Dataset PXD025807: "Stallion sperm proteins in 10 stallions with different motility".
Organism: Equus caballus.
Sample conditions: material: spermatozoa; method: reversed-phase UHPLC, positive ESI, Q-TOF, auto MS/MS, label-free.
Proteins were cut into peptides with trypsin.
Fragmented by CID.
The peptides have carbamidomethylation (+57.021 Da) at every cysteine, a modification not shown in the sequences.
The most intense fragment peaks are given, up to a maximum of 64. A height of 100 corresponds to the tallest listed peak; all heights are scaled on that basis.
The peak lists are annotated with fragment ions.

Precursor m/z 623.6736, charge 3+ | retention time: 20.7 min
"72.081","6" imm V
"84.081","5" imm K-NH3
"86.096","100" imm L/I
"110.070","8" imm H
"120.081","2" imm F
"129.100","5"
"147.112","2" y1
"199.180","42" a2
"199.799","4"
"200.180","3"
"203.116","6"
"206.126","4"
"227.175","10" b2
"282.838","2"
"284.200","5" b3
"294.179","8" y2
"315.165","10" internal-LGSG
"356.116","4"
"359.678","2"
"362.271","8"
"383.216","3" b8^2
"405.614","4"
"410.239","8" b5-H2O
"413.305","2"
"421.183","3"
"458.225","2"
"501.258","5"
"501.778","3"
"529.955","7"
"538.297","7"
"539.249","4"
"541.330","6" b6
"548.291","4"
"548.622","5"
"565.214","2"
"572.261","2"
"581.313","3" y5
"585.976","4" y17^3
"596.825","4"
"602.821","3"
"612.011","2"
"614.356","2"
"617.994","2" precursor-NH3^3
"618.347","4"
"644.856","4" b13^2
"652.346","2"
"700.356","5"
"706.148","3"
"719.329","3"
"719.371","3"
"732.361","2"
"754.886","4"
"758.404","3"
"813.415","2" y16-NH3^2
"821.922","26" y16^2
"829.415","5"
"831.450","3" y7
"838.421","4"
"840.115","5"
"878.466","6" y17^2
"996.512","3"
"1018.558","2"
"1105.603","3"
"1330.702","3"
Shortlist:
#1 ILGSGIHSSSVLHGMVFK, confident
Modified residues: none; Molecular formula: C84H137N23O23S; Calculated monoisotopic mass: 1867.9978 Da; Precursor mass error: +0.6 ppm; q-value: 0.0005; Neutral mass: 1867.999 Da; Order not fixed by the main ion series: S4-I6, H7-S8, S9-V11, L12-H13, G14-V16